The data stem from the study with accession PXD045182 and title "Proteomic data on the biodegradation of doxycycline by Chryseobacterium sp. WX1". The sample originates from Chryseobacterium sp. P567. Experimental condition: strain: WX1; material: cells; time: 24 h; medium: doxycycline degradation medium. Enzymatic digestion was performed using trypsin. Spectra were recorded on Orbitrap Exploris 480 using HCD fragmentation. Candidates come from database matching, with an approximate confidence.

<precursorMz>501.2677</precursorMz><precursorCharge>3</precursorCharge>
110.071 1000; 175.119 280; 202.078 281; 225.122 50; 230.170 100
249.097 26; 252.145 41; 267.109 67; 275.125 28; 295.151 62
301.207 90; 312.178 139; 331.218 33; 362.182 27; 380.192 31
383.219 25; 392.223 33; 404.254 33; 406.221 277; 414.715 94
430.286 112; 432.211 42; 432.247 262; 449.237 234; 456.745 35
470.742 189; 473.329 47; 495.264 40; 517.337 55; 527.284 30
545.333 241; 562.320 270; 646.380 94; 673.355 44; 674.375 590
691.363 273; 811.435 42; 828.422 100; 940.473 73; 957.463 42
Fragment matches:
H immonium: 110.071
y1: 175.119
y3^2: 225.122
cleaved tag: 230.170
internal-EH-18: 249.097
internal-EH: 267.109
internal-HH: 275.125
y2-17: 295.151
b1: 301.207
y2: 312.178
internal-IEH-18: 362.182
internal-IEH: 380.192
a2: 404.254
b5^2: 406.221
y6^2: 414.715
y3-17: 432.211
b2: 432.247
y3: 449.237
b6^2: 470.742
parent-18^3: 495.264
a3: 517.337
b7^2: 527.284
b3: 545.333
y4: 562.320
a4: 646.380
y5-18: 673.355
b4: 674.375
y5: 691.363
b5: 811.435
y6: 828.422
b6: 940.473
y7: 957.463
Assignment: [+229.1629]-AMIEHEIHHR [99%]
Modifications: a TMT 6/10/11-plex tag on the N-terminus | Theoretical neutral mass: 1500.7823 Da | Error: -0.7 ppm | Bonds covered: 9 of 9 | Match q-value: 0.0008 | Observed mass: 1500.781 Da | Residues the ladder does not order: none